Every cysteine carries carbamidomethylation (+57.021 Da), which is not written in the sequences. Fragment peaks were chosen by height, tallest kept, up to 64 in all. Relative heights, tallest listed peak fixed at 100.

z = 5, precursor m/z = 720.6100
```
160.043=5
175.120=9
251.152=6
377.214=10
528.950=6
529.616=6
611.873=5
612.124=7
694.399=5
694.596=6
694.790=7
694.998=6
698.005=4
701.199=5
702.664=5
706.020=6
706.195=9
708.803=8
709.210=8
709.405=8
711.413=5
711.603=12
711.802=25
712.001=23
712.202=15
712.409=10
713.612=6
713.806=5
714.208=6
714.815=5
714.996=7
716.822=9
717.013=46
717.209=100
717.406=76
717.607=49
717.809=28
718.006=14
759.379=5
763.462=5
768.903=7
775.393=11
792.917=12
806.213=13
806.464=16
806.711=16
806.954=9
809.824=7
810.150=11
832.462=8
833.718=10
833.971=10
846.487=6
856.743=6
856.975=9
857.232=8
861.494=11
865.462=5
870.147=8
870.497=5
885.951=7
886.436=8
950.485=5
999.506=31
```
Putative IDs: {"IHKRN[Deamidated]SVRLVIRKVQYAPERPGPQPTAETTR": "weak, 45%", "IHKRNSVRLVIRKVQYAPERPGPQPTAETTR via the M+1 peak": "very weak, 5%", "IHKRNSVRLVIRKVQ[Deamidated]YAPERPGPQPTAETTR": "very weak, 5%"}
Neutral mass: 3598.014 Da
Peak annotations (first sequence): 717.209 prec-NH3(5+); 717.406 prec-NH3(5+) 13C; 717.607 prec-NH3(5+) 13C2; 717.013 prec-H2O(5+); 999.506 y18(2+); 717.809 prec-NH3(5+) 13C3; 775.393 y7; 377.214 y3; 175.120 y1; 886.436 y8-NH3; 768.903 y14(2+); 885.951 y16(2+); 251.152 b2

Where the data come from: Source species: Homo sapiens. Proteins were proteolysed with trypsin. Fragmentation method: HCD.